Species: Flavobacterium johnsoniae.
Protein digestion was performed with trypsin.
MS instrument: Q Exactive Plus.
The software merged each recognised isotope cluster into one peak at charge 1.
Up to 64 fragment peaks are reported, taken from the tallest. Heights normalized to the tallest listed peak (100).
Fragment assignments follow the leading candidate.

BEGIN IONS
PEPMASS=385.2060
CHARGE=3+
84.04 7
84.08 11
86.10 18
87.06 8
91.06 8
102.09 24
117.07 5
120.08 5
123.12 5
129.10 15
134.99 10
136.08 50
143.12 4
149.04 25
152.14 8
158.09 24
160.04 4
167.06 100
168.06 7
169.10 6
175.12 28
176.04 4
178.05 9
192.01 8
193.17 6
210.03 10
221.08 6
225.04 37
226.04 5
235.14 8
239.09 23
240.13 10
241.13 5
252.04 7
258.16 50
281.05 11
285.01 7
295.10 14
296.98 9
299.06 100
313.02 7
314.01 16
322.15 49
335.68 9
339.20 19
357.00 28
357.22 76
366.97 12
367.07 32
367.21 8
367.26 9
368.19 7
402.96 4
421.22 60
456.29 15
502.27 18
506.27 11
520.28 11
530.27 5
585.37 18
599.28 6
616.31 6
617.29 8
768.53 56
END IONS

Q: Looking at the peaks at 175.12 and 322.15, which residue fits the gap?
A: Gap 147.03: methionine (M) with oxidation, residue mass 147.04.

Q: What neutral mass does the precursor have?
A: 1152.596 Da, found by subtracting 1.00728 from the m/z and multiplying the difference by 3.

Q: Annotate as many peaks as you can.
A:
ion	m/z
y1	175.12
y2	322.15
y3	421.22
b4	520.28
y1-NH3	158.09
y2-CH4SO	258.16
y3-CH4SO	357.22
y4-CH4SO	456.29
b2-H2O	240.13
b3-H2O	339.20
b4-H2O	502.27
b5-H2O	616.31
b5-NH3	617.29
immonium E-H2O	84.04
immonium K-NH3	84.08
immonium N	87.06
immonium Y	136.08

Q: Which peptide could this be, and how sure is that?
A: EKVYNVVM[+15.9949]R 99%

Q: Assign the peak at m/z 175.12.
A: m/z 175.12 is due to y1, that is, the last residue (R), charge 1+.